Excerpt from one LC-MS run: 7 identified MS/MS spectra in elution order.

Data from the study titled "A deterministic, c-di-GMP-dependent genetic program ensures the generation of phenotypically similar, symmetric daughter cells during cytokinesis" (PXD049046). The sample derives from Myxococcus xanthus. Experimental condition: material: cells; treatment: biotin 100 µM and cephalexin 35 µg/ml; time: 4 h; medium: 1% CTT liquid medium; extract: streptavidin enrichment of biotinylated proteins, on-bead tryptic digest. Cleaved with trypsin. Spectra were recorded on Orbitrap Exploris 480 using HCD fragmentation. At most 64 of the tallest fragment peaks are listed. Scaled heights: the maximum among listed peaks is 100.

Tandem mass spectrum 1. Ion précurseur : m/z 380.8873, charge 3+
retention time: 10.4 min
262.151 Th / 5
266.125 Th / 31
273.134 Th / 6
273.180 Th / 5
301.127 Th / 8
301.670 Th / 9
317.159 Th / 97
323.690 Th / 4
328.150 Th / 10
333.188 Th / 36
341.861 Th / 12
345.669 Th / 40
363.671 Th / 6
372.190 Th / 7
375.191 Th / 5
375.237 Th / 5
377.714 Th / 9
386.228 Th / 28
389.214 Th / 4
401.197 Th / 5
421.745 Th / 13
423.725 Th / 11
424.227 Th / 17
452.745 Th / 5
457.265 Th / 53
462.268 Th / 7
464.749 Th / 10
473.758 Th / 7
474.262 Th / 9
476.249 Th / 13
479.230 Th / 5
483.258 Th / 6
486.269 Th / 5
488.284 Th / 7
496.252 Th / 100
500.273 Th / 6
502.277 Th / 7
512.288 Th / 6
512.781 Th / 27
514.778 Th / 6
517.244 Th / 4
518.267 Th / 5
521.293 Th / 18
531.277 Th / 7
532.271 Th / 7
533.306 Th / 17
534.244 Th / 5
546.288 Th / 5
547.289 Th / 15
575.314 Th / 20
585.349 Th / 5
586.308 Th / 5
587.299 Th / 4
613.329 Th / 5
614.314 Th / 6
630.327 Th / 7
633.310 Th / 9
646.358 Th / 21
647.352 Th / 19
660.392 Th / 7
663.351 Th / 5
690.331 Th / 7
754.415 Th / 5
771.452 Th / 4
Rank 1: VQAAPETLRR, confident
Precursor error: -0.9 ppm; Bonds covered: 5 of 9
Fragment annotation:
262.151 Th / 5 "?"
266.125 Th / 31 "?"
273.134 Th / 6 "?"
273.180 Th / 5 "y(4)^2"
301.127 Th / 8 "?"
301.670 Th / 9 "?"
317.159 Th / 97 "?"
323.690 Th / 4 "?"
328.150 Th / 10 "?"
333.188 Th / 36 "?"
341.861 Th / 12 "?"
345.669 Th / 40 "?"
363.671 Th / 6 "?"
372.190 Th / 7 "?"
375.191 Th / 5 "?"
375.237 Th / 5 "?"
377.714 Th / 9 "y(6)-17^2"
386.228 Th / 28 "y(6)^2"
389.214 Th / 4 "?"
401.197 Th / 5 "?"
421.745 Th / 13 "y(7)^2"
423.725 Th / 11 "?"
424.227 Th / 17 "?"
452.745 Th / 5 "?"
457.265 Th / 53 "y(8)^2"
462.268 Th / 7 "?"
464.749 Th / 10 "?"
473.758 Th / 7 "?"
474.262 Th / 9 "?"
476.249 Th / 13 "?"
479.230 Th / 5 "?"
483.258 Th / 6 "?"
486.269 Th / 5 "?"
488.284 Th / 7 "?"
496.252 Th / 100 "?"
500.273 Th / 6 "?"
502.277 Th / 7 "?"
512.288 Th / 6 "y(9)-18^2"
512.781 Th / 27 "y(9)-17^2"
514.778 Th / 6 "?"
517.244 Th / 4 "?"
518.267 Th / 5 "?"
521.293 Th / 18 "y(9)^2"
531.277 Th / 7 "?"
532.271 Th / 7 "?"
533.306 Th / 17 "?"
534.244 Th / 5 "?"
546.288 Th / 5 "?"
547.289 Th / 15 "?"
575.314 Th / 20 "?"
585.349 Th / 5 "?"
586.308 Th / 5 "?"
587.299 Th / 4 "?"
613.329 Th / 5 "?"
614.314 Th / 6 "?"
630.327 Th / 7 "?"
633.310 Th / 9 "?"
646.358 Th / 21 "?"
647.352 Th / 19 "?"
660.392 Th / 7 "?"
663.351 Th / 5 "?"
690.331 Th / 7 "?"
754.415 Th / 5 "y(6)-17"
771.452 Th / 4 "y(6)"

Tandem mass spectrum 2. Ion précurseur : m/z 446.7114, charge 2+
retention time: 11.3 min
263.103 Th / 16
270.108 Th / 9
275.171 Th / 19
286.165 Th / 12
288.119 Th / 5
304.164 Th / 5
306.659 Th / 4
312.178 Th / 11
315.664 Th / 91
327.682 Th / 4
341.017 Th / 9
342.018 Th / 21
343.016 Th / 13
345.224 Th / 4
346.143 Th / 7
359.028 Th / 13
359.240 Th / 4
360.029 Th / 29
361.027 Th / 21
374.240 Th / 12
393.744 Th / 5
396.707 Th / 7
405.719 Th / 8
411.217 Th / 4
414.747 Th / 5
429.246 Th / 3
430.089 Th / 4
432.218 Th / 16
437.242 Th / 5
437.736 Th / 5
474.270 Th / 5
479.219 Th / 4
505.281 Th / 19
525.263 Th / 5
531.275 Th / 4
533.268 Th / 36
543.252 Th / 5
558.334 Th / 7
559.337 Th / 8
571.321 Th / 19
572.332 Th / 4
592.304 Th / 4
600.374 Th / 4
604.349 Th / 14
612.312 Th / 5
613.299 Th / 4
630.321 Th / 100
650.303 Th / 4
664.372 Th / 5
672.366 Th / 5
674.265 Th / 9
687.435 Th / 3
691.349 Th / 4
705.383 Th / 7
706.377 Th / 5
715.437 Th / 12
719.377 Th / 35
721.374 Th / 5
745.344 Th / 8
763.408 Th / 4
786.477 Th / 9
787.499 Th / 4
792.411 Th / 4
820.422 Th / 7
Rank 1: FDPTQER, confident
Precursor error: -0.4 ppm; Bonds covered: 5 of 6; Taxon: Myxococcus xanthus
Fragment annotation:
263.103 Th / 16 "b(2)"
270.108 Th / 9 "?"
275.171 Th / 19 "?"
286.165 Th / 12 "?"
288.119 Th / 5 "?"
304.164 Th / 5 "y(2)"
306.659 Th / 4 "y(5)-18^2"
312.178 Th / 11 "?"
315.664 Th / 91 "y(5)^2"
327.682 Th / 4 "?"
341.017 Th / 9 "?"
342.018 Th / 21 "?"
343.016 Th / 13 "?"
345.224 Th / 4 "?"
346.143 Th / 7 "?"
359.028 Th / 13 "?"
359.240 Th / 4 "?"
360.029 Th / 29 "?"
361.027 Th / 21 "?"
374.240 Th / 12 "?"
393.744 Th / 5 "?"
396.707 Th / 7 "?"
405.719 Th / 8 "?"
411.217 Th / 4 "?"
414.747 Th / 5 "?"
429.246 Th / 3 "?"
430.089 Th / 4 "?"
432.218 Th / 16 "y(3)"
437.242 Th / 5 "?"
437.736 Th / 5 "?"
474.270 Th / 5 "?"
479.219 Th / 4 "?"
505.281 Th / 19 "?"
525.263 Th / 5 "?"
531.275 Th / 4 "?"
533.268 Th / 36 "y(4)"
543.252 Th / 5 "?"
558.334 Th / 7 "?"
559.337 Th / 8 "?"
571.321 Th / 19 "?"
572.332 Th / 4 "?"
592.304 Th / 4 "?"
600.374 Th / 4 "?"
604.349 Th / 14 "?"
612.312 Th / 5 "y(5)-18"
613.299 Th / 4 "y(5)-17"
630.321 Th / 100 "y(5)"
650.303 Th / 4 "?"
664.372 Th / 5 "?"
672.366 Th / 5 "?"
674.265 Th / 9 "?"
687.435 Th / 3 "?"
691.349 Th / 4 "?"
705.383 Th / 7 "?"
706.377 Th / 5 "?"
715.437 Th / 12 "?"
719.377 Th / 35 "?"
721.374 Th / 5 "?"
745.344 Th / 8 "y(6)"
763.408 Th / 4 "?"
786.477 Th / 9 "?"
787.499 Th / 4 "?"
792.411 Th / 4 "?"
820.422 Th / 7 "?"
Likely interfering peptide: ATDVMVAGK, 2+, precursor 446.23. Ions: 275.171: y(3), 288.119: b(3), 374.240: y(4), 505.281: y(5), 604.349: y(6), 719.377: y(7), 820.422: y(8)

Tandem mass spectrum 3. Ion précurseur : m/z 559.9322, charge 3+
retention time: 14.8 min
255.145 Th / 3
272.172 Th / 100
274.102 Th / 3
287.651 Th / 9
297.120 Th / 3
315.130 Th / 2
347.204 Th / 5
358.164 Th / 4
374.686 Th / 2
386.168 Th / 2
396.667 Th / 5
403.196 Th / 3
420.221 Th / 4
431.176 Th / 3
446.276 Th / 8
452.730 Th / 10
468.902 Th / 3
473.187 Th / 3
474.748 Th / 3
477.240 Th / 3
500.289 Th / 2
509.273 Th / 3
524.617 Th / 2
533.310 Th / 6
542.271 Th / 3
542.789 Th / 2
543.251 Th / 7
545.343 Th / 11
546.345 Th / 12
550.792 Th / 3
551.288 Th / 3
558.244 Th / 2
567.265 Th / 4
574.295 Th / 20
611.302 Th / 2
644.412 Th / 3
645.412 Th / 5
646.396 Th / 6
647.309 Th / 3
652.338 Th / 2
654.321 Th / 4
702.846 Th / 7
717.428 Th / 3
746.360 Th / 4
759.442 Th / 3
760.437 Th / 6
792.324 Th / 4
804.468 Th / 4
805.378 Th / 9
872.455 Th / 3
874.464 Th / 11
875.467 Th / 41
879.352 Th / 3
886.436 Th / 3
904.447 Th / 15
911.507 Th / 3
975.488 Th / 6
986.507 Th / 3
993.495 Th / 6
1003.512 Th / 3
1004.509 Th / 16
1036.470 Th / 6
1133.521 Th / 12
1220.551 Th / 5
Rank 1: ADSPGGPHSSGDILDPR, probable
Precursor error: -0.4 ppm; Bonds covered: 6 of 16
Fragment annotation:
255.145 Th / 3 "y(2)-17"
272.172 Th / 100 "y(2)"
274.102 Th / 3 "b(3)"
287.651 Th / 9 "?"
297.120 Th / 3 "?"
315.130 Th / 2 "?"
347.204 Th / 5 "?"
358.164 Th / 4 "?"
374.686 Th / 2 "?"
386.168 Th / 2 "?"
396.667 Th / 5 "?"
403.196 Th / 3 "?"
420.221 Th / 4 "?"
431.176 Th / 3 "?"
446.276 Th / 8 "?"
452.730 Th / 10 "?"
468.902 Th / 3 "y(14)^3"
473.187 Th / 3 "?"
474.748 Th / 3 "?"
477.240 Th / 3 "?"
500.289 Th / 2 "y(4)"
509.273 Th / 3 "?"
524.617 Th / 2 "?"
533.310 Th / 6 "?"
542.271 Th / 3 "?"
542.789 Th / 2 "?"
543.251 Th / 7 "?"
545.343 Th / 11 "?"
546.345 Th / 12 "?"
550.792 Th / 3 "?"
551.288 Th / 3 "?"
558.244 Th / 2 "?"
567.265 Th / 4 "?"
574.295 Th / 20 "?"
611.302 Th / 2 "?"
644.412 Th / 3 "?"
645.412 Th / 5 "?"
646.396 Th / 6 "?"
647.309 Th / 3 "?"
652.338 Th / 2 "?"
654.321 Th / 4 "y(13)^2"
702.846 Th / 7 "y(14)^2"
717.428 Th / 3 "?"
746.360 Th / 4 "y(15)^2"
759.442 Th / 3 "?"
760.437 Th / 6 "?"
792.324 Th / 4 "?"
804.468 Th / 4 "?"
805.378 Th / 9 "?"
872.455 Th / 3 "y(8)"
874.464 Th / 11 "?"
875.467 Th / 41 "?"
879.352 Th / 3 "?"
886.436 Th / 3 "?"
904.447 Th / 15 "?"
911.507 Th / 3 "?"
975.488 Th / 6 "?"
986.507 Th / 3 "?"
993.495 Th / 6 "?"
1003.512 Th / 3 "?"
1004.509 Th / 16 "?"
1036.470 Th / 6 "?"
1133.521 Th / 12 "?"
1220.551 Th / 5 "?"
Likely interfering peptide: IEDDVVVTAR, 2+, precursor 558.80. Ions: 347.204: y(3), 358.164: b(3), 446.276: y(4), 473.187: b(4), 545.343: y(5), 644.412: y(6), 874.464: y(8), 1003.512: y(9)

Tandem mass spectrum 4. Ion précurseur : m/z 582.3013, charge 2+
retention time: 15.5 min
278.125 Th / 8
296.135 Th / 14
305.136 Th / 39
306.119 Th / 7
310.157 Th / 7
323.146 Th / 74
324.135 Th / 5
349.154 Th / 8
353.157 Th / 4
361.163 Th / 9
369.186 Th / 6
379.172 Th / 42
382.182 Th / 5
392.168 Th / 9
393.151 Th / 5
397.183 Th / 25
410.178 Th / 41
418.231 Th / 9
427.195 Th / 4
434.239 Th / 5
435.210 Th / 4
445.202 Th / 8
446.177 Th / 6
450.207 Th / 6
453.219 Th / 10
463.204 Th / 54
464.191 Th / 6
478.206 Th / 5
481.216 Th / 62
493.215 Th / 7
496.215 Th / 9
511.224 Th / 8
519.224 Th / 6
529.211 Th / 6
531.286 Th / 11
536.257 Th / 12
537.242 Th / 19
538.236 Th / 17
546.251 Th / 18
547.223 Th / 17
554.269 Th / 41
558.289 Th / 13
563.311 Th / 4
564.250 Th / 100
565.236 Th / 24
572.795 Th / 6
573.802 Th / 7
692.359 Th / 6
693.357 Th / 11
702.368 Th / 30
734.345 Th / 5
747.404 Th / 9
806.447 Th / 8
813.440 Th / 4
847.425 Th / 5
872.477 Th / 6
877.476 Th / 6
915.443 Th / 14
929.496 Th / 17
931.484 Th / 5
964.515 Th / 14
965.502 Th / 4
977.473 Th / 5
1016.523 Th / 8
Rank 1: FSGGIGVAYHR, probable
Precursor error: -0.3 ppm; Bonds covered: 5 of 10
Fragment annotation:
278.125 Th / 8 "?"
296.135 Th / 14 "?"
305.136 Th / 39 "?"
306.119 Th / 7 "?"
310.157 Th / 7 "?"
323.146 Th / 74 "?"
324.135 Th / 5 "?"
349.154 Th / 8 "b(4)"
353.157 Th / 4 "?"
361.163 Th / 9 "?"
369.186 Th / 6 "?"
379.172 Th / 42 "?"
382.182 Th / 5 "?"
392.168 Th / 9 "?"
393.151 Th / 5 "?"
397.183 Th / 25 "?"
410.178 Th / 41 "?"
418.231 Th / 9 "?"
427.195 Th / 4 "?"
434.239 Th / 5 "?"
435.210 Th / 4 "?"
445.202 Th / 8 "?"
446.177 Th / 6 "?"
450.207 Th / 6 "?"
453.219 Th / 10 "?"
463.204 Th / 54 "?"
464.191 Th / 6 "?"
478.206 Th / 5 "?"
481.216 Th / 62 "?"
493.215 Th / 7 "?"
496.215 Th / 9 "?"
511.224 Th / 8 "?"
519.224 Th / 6 "?"
529.211 Th / 6 "?"
531.286 Th / 11 "?"
536.257 Th / 12 "?"
537.242 Th / 19 "?"
538.236 Th / 17 "?"
546.251 Th / 18 "?"
547.223 Th / 17 "?"
554.269 Th / 41 "?"
558.289 Th / 13 "?"
563.311 Th / 4 "?"
564.250 Th / 100 "?"
565.236 Th / 24 "?"
572.795 Th / 6 "?"
573.802 Th / 7 "?"
692.359 Th / 6 "?"
693.357 Th / 11 "?"
702.368 Th / 30 "y(6)"
734.345 Th / 5 "?"
747.404 Th / 9 "?"
806.447 Th / 8 "?"
813.440 Th / 4 "?"
847.425 Th / 5 "?"
872.477 Th / 6 "y(8)"
877.476 Th / 6 "?"
915.443 Th / 14 "?"
929.496 Th / 17 "y(9)"
931.484 Th / 5 "?"
964.515 Th / 14 "?"
965.502 Th / 4 "?"
977.473 Th / 5 "?"
1016.523 Th / 8 "y(10)"

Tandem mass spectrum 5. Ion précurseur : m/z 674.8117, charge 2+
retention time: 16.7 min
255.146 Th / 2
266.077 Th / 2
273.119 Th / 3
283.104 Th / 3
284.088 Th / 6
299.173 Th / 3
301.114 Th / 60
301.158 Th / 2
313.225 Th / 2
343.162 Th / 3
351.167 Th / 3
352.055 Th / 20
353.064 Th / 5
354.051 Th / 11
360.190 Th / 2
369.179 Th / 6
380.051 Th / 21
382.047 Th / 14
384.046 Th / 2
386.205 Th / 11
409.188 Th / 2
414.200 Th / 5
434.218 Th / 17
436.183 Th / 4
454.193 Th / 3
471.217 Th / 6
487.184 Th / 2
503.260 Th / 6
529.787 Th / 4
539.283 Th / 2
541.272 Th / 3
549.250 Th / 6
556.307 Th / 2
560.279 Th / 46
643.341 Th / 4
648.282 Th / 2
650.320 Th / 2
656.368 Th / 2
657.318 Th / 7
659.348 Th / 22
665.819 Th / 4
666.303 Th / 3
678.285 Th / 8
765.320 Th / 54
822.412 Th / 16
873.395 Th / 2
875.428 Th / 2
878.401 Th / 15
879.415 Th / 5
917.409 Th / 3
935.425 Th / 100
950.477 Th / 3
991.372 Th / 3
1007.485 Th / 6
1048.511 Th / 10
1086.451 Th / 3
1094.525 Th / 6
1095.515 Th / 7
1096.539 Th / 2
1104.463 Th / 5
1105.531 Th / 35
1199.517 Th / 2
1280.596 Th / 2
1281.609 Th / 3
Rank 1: DQGIGISEDGMAR, confident
Precursor error: -0.0 ppm; Bonds covered: 8 of 12
Fragment annotation:
255.146 Th / 2 "?"
266.077 Th / 2 "?"
273.119 Th / 3 "a(3)"
283.104 Th / 3 "b(3)-18"
284.088 Th / 6 "b(3)-17"
299.173 Th / 3 "int(QGI)"
301.114 Th / 60 "b(3)"
301.158 Th / 2 "?"
313.225 Th / 2 "?"
343.162 Th / 3 "?"
351.167 Th / 3 "?"
352.055 Th / 20 "?"
353.064 Th / 5 "?"
354.051 Th / 11 "?"
360.190 Th / 2 "?"
369.179 Th / 6 "?"
380.051 Th / 21 "?"
382.047 Th / 14 "?"
384.046 Th / 2 "?"
386.205 Th / 11 "a(4)"
409.188 Th / 2 "?"
414.200 Th / 5 "b(4)"
434.218 Th / 17 "y(4)"
436.183 Th / 4 "?"
454.193 Th / 3 "b(5)-17"
471.217 Th / 6 "b(5)"
487.184 Th / 2 "?"
503.260 Th / 6 "?"
529.787 Th / 4 "?"
539.283 Th / 2 "?"
541.272 Th / 3 "?"
549.250 Th / 6 "y(5)"
556.307 Th / 2 "?"
560.279 Th / 46 "?"
643.341 Th / 4 "?"
648.282 Th / 2 "?"
650.320 Th / 2 "?"
656.368 Th / 2 "?"
657.318 Th / 7 "?"
659.348 Th / 22 "?"
665.819 Th / 4 "?"
666.303 Th / 3 "parent-17^2"
678.285 Th / 8 "y(6)"
765.320 Th / 54 "y(7)"
822.412 Th / 16 "?"
873.395 Th / 2 "?"
875.428 Th / 2 "?"
878.401 Th / 15 "y(8)"
879.415 Th / 5 "?"
917.409 Th / 3 "y(9)-18"
935.425 Th / 100 "y(9)"
950.477 Th / 3 "?"
991.372 Th / 3 "?"
1007.485 Th / 6 "?"
1048.511 Th / 10 "y(10)"
1086.451 Th / 3 "?"
1094.525 Th / 6 "?"
1095.515 Th / 7 "?"
1096.539 Th / 2 "?"
1104.463 Th / 5 "?"
1105.531 Th / 35 "y(11)"
1199.517 Th / 2 "?"
1280.596 Th / 2 "?"
1281.609 Th / 3 "?"

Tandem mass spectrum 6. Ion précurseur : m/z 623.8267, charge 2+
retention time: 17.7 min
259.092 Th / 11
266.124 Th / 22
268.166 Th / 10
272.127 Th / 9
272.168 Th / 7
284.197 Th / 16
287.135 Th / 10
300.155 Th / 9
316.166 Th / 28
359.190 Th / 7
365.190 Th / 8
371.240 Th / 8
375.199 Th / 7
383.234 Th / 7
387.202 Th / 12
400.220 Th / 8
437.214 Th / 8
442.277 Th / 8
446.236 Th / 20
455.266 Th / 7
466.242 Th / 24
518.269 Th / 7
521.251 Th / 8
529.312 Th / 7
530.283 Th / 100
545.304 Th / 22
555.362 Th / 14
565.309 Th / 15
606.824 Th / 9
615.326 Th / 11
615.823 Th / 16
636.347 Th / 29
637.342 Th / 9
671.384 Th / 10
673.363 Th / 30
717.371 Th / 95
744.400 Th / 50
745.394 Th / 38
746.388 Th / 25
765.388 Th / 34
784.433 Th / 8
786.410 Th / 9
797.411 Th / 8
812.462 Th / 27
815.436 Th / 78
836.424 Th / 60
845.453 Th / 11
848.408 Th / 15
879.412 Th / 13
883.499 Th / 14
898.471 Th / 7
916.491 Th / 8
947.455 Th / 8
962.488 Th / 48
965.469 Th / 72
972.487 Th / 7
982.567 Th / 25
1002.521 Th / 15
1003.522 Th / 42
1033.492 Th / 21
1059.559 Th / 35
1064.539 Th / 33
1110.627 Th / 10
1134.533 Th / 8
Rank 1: MISAVSEASVPR, probable
Precursor error: +0.1 ppm; Bonds covered: 5 of 11
Fragment annotation:
259.092 Th / 11 "?"
266.124 Th / 22 "?"
268.166 Th / 10 "?"
272.127 Th / 9 "?"
272.168 Th / 7 "y(2)"
284.197 Th / 16 "?"
287.135 Th / 10 "?"
300.155 Th / 9 "?"
316.166 Th / 28 "?"
359.190 Th / 7 "?"
365.190 Th / 8 "?"
371.240 Th / 8 "y(3)"
375.199 Th / 7 "?"
383.234 Th / 7 "?"
387.202 Th / 12 "?"
400.220 Th / 8 "?"
437.214 Th / 8 "?"
442.277 Th / 8 "?"
446.236 Th / 20 "?"
455.266 Th / 7 "?"
466.242 Th / 24 "?"
518.269 Th / 7 "?"
521.251 Th / 8 "?"
529.312 Th / 7 "y(5)"
530.283 Th / 100 "?"
545.304 Th / 22 "?"
555.362 Th / 14 "?"
565.309 Th / 15 "?"
606.824 Th / 9 "?"
615.326 Th / 11 "?"
615.823 Th / 16 "?"
636.347 Th / 29 "?"
637.342 Th / 9 "?"
671.384 Th / 10 "?"
673.363 Th / 30 "?"
717.371 Th / 95 "?"
744.400 Th / 50 "?"
745.394 Th / 38 "y(7)"
746.388 Th / 25 "?"
765.388 Th / 34 "?"
784.433 Th / 8 "?"
786.410 Th / 9 "?"
797.411 Th / 8 "?"
812.462 Th / 27 "?"
815.436 Th / 78 "?"
836.424 Th / 60 "?"
845.453 Th / 11 "?"
848.408 Th / 15 "?"
879.412 Th / 13 "?"
883.499 Th / 14 "?"
898.471 Th / 7 "y(9)-17"
916.491 Th / 8 "?"
947.455 Th / 8 "?"
962.488 Th / 48 "?"
965.469 Th / 72 "?"
972.487 Th / 7 "?"
982.567 Th / 25 "?"
1002.521 Th / 15 "y(10)"
1003.522 Th / 42 "?"
1033.492 Th / 21 "?"
1059.559 Th / 35 "?"
1064.539 Th / 33 "?"
1110.627 Th / 10 "?"
1134.533 Th / 8 "?"
Likely interfering peptide: HQVVNDLPLGR, 2+, precursor 624.35. Ions: 266.124: b(2), 365.190: b(3), 442.277: y(4), 555.362: y(5), 784.433: y(7), 883.499: y(8), 982.567: y(9), 1110.627: y(10)

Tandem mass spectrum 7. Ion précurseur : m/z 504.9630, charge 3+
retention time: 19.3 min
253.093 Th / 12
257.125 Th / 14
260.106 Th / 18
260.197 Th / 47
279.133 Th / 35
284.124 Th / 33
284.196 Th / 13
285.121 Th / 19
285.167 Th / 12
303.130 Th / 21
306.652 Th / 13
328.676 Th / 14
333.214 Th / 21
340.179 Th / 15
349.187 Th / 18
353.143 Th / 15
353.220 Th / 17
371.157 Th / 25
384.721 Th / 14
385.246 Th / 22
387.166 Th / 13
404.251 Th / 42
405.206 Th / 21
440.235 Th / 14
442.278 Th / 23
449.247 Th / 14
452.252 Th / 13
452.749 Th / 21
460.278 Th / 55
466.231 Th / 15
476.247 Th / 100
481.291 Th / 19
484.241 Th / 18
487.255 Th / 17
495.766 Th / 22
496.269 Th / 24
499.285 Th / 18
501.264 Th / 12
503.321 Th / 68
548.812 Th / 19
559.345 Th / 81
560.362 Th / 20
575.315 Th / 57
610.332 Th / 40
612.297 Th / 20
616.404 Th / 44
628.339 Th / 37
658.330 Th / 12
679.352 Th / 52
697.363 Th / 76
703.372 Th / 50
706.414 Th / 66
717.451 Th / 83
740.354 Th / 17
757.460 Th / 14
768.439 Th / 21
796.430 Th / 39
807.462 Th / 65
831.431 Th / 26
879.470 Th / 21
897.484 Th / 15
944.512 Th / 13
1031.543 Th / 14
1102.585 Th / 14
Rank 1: AGRPVESVTLVAVSK, confident
Precursor error: +0.0 ppm; Bonds covered: 9 of 14
Fragment annotation:
253.093 Th / 12 "?"
257.125 Th / 14 "?"
260.106 Th / 18 "?"
260.197 Th / 47 "?"
279.133 Th / 35 "?"
284.124 Th / 33 "?"
284.196 Th / 13 "int(LVA)"
285.121 Th / 19 "?"
285.167 Th / 12 "b(3)"
303.130 Th / 21 "?"
306.652 Th / 13 "?"
328.676 Th / 14 "?"
333.214 Th / 21 "y(3)"
340.179 Th / 15 "b(7)-18^2"
349.187 Th / 18 "b(7)^2"
353.143 Th / 15 "?"
353.220 Th / 17 "?"
371.157 Th / 25 "?"
384.721 Th / 14 "?"
385.246 Th / 22 "int(TLVA)"
387.166 Th / 13 "?"
404.251 Th / 42 "y(4)"
405.206 Th / 21 "?"
440.235 Th / 14 "b(9)-18^2"
442.278 Th / 23 "?"
449.247 Th / 14 "b(9)^2"
452.252 Th / 13 "?"
452.749 Th / 21 "?"
460.278 Th / 55 "?"
466.231 Th / 15 "?"
476.247 Th / 100 "?"
481.291 Th / 19 "b(5)"
484.241 Th / 18 "?"
487.255 Th / 17 "?"
495.766 Th / 22 "?"
496.269 Th / 24 "?"
499.285 Th / 18 "parent-17^3"
501.264 Th / 12 "?"
503.321 Th / 68 "y(5)"
548.812 Th / 19 "?"
559.345 Th / 81 "?"
560.362 Th / 20 "?"
575.315 Th / 57 "?"
610.332 Th / 40 "b(6)"
612.297 Th / 20 "?"
616.404 Th / 44 "y(6)"
628.339 Th / 37 "?"
658.330 Th / 12 "?"
679.352 Th / 52 "b(7)-18"
697.363 Th / 76 "b(7)"
703.372 Th / 50 "?"
706.414 Th / 66 "?"
717.451 Th / 83 "y(7)"
740.354 Th / 17 "?"
757.460 Th / 14 "?"
768.439 Th / 21 "a(8)"
796.430 Th / 39 "b(8)"
807.462 Th / 65 "?"
831.431 Th / 26 "?"
879.470 Th / 21 "b(9)-18"
897.484 Th / 15 "b(9)"
944.512 Th / 13 "?"
1031.543 Th / 14 "?"
1102.585 Th / 14 "?"
Likely interfering peptide: VVPDASLQQVATER, 3+, precursor 504.94. Ions: 476.247: y(4), 575.315: y(5), 703.372: y(6), 831.431: y(7), 944.512: y(8), 1031.543: y(9), 1102.585: y(10)